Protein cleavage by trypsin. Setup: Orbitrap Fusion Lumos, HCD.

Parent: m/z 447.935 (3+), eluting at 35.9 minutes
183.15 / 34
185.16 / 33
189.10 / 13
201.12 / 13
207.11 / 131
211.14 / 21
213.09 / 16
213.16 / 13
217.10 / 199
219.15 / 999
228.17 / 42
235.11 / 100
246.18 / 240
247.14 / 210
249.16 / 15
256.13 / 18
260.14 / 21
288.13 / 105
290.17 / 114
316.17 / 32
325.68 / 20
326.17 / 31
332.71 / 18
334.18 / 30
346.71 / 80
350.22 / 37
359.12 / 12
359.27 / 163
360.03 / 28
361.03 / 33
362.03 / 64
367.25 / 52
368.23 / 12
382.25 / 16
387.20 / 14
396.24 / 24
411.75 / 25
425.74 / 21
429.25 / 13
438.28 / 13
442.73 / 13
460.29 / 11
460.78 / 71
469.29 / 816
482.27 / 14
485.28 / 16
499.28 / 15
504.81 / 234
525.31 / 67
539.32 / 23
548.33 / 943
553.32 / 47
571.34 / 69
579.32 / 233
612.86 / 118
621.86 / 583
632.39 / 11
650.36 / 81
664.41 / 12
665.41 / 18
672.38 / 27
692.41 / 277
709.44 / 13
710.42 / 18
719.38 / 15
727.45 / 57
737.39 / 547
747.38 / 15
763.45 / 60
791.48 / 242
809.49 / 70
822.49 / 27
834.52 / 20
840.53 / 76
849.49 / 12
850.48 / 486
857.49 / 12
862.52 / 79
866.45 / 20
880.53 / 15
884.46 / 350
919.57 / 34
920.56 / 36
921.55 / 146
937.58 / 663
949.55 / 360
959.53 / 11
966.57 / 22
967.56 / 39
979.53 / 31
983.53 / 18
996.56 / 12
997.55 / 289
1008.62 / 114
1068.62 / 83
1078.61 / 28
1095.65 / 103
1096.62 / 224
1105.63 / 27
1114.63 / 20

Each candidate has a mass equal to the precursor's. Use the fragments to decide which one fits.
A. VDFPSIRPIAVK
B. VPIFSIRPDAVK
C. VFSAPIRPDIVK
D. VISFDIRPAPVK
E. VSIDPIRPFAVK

It's C: VFSAPIRPDIVK.

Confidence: 99%
Explained peaks:
* 219.15 = a(2)
* 548.33 = y(10) 2+
* 469.29 = y(8) 2+
* 937.58 = y(8)
* 621.86 = y(11) 2+
* 692.41 = int PIRPDI
* 246.18 = y(2)
* 504.81 = y(9) 2+
* 579.32 = int PIRPD
* 1096.62 = b(10)
* 247.14 = b(2)
* 217.10 = int FS-H2O
* 359.27 = y(3)
* 207.11 = int FS-CO
* 612.86 = y(11)-H2O 2+
* 1008.62 = y(9)
* 1095.65 = y(10)
* 235.11 = int FS
* 1068.62 = a(10)
* 840.53 = y(7)
* 460.78 = y(8)-NH3 2+
* 571.34 = y(5)
* 727.45 = y(6)
* 367.25 = int PIR
* 228.17 = y(2)-H2O
* 920.56 = y(8)-NH3
* 919.57 = y(8)-H2O
* 183.15 = int PI-CO
* 185.16 = int IV-CO
* 316.17 = b(3)-H2O
* 326.17 = int PDI
* 334.18 = b(3)
* 1078.61 = b(10)-H2O
* 539.32 = y(10)-H2O 2+
* 211.14 = int PI
* 983.53 = b(9)
* 256.13 = int SAP
* 710.42 = y(6)-NH3
* 213.09 = int PD
* 482.27 = int IRPD
* 387.20 = b(4)-H2O
* 438.28 = int APIR
* 709.44 = y(6)-H2O
* 213.16 = int IV
* 460.29 = y(8)-H2O 2+